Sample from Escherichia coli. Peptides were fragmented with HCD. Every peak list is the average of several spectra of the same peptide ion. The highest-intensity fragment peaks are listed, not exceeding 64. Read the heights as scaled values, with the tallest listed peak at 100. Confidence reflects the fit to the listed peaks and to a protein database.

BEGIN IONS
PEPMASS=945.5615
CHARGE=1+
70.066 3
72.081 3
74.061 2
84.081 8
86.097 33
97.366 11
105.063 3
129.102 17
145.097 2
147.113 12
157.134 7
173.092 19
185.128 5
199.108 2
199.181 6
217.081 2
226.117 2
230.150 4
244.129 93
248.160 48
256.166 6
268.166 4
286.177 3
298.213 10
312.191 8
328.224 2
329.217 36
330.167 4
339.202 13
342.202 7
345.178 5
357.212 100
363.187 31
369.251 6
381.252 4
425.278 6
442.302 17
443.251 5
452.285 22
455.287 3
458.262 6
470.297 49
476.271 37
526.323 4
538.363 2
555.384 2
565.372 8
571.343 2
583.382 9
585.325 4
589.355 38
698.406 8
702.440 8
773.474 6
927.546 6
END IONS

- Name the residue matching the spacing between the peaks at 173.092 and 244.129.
  Here the gap is 71.037, a match for alanine (A) with its residue mass of 71.037.

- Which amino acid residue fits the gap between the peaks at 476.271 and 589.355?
  Spacing 113.084 -> leucine or isoleucine (L/I), residue mass 113.084.

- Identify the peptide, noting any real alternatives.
  #1 TAAILLDTK	0.99

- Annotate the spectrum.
  74.061,a1
84.081,Imm-K-NH3
86.097,Imm-L/I
129.102,y1-H2O
145.097,a2
147.113,y1
157.134,int. AI-CO
173.092,b2
185.128,int. AI
217.081,int. DT
230.150,y2-H2O
244.129,b3
248.160,y2
256.166,int. AAI
298.213,int. AIL
329.217,a4
330.167,int. LDT
339.202,b4-H2O
342.202,int. LLD
345.178,y3-H2O
357.212,b4
363.187,y3
369.251,int. AAIL
442.302,a5
443.251,int. LLDT
452.285,b5-H2O
455.287,int. ILLD
458.262,y4-H2O
470.297,b5
476.271,y4
555.384,a6
565.372,b6-H2O
571.343,y5-H2O
583.382,b6
589.355,y5
698.406,b7
702.440,y6
773.474,y7
927.546,precursor-H2O

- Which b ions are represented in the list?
  b2, b3, b4, b5, b6 and b7.

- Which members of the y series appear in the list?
  y1, y2, y3, y4, y5, y6 and y7.

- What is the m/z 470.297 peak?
  m/z 470.297 corresponds to b5, i.e. the first 5 residues (TAAIL), charge 1+.

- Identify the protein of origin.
  Pyruvate kinase I (pykF, P0AD61), residues 60 to 68.